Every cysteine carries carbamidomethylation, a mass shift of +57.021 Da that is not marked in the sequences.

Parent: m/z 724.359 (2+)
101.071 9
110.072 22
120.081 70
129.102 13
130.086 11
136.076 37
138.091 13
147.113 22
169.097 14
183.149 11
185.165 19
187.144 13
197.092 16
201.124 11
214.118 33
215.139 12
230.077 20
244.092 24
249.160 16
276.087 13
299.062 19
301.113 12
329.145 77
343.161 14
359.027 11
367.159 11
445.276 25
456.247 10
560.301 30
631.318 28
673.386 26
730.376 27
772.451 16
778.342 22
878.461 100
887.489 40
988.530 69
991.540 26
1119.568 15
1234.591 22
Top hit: VNDMTDVIDNALK 0.99
Formula: C60H102N16O23S
Bond coverage: 9 of 12
Order taken from the database: V1-N2, N10-L12
Peak labels: y1-H2O at 129.102 | y1-NH3 at 130.086 | y1 at 147.113 | b2-NH3 at 197.092 | b2 at 214.118 | internal ND at 230.077 | internal DNA at 301.113 | b3 at 329.145 | internal IDN at 343.161 | y4 at 445.276 | y5 at 560.301 | y6 at 673.386 | y7 at 772.451 | y8 at 887.489 | y9 at 988.530 | y10 at 1119.568 | y11 at 1234.591

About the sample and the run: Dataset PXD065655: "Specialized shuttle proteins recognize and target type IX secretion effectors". The sample is from Flavobacterium johnsoniae. Sample conditions: strain: CJ1827 (streptomycin-resistant derivative of ATCC 17061); material: cell lysate; medium: Casitone Yeast Extract (CYE); extract: anti-GFP co-immunoprecipitation after DSSO cross-linking. Protease: trypsin. Analysis was carried out on Q Exactive Plus. Peaks come from MaxQuant's processed lists, in which most multiply charged fragments are given as 1+.